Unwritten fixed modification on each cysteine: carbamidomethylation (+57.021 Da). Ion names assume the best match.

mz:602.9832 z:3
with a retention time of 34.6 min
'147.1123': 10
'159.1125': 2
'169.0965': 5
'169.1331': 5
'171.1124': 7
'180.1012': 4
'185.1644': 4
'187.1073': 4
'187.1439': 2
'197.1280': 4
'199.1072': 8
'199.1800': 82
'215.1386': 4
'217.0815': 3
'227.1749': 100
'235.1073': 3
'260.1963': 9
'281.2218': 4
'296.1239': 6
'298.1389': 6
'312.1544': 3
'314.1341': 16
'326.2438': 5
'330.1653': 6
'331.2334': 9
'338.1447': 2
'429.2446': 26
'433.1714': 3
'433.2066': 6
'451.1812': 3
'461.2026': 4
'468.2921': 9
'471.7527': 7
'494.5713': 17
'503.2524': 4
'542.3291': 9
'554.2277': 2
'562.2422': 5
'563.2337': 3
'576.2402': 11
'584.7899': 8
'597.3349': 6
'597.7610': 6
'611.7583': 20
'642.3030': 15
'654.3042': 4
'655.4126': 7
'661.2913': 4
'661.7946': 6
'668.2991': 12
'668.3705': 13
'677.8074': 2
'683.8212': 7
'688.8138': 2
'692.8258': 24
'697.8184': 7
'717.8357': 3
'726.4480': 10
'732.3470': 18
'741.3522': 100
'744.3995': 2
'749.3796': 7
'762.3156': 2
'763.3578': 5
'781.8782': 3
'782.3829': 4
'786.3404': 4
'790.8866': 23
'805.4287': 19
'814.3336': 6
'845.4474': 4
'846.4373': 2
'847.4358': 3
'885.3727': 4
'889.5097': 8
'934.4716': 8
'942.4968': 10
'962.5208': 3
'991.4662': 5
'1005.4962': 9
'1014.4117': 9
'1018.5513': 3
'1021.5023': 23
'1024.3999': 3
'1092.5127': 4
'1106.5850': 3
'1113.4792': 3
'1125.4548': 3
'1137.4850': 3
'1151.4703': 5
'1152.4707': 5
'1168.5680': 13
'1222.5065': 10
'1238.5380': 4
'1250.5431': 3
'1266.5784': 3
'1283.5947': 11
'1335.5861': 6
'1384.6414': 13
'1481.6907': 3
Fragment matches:
147.1123: y1 +K
260.1963: y2 +L
331.2334: y3 +A
468.2921: y4 +H
597.3349: y5 +E
668.3705: y6 +A
805.4287: y7 +H
934.4716: y8 +E
1021.5023: y9 +S
1168.5680: y10 +F
584.7899: y10++
1283.5947: y11 +D
642.3030: y11++
1384.6414: y12 +T
692.8258: y12++
1481.6907: y13 +P
741.3522: y13++
494.5713: y13+++
790.8866: y14++ +V
847.4358: y15++ +L
227.1749: b2 +IL
326.2438: b3 +V
1266.5784: y11-NH3
683.8212: y12-H2O++
732.3470: y13-H2O++
781.8782: y14-H2O++
199.1800: a2
169.1331: int VP-CO
171.1124: int PT-CO
197.1280: int VP
199.1072: int PT
217.0815: int TD
235.1073: int FS
296.1239: int PTD-H2O
314.1341: int PTD
338.1447: int EHA
451.1812: int TDFS
461.2026: int PTDF
782.3829: y14-H2O++ isotope
Assignment: ILVPTDFSEHAEHALK
Certainty: firm, 99%
Other candidates: none
Share of listed intensity explained: 65%; Cleavages seen: 15 of 15; Species: Flavobacterium johnsoniae

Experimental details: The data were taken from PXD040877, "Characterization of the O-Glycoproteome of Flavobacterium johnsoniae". Species sampled: Flavobacterium johnsoniae UW101. The sample: strain: UW101; extract: SDS-PAGE gel bands, trypsin digest. Protease for the digest: trypsin. Spectra were acquired on Orbitrap Fusion Lumos.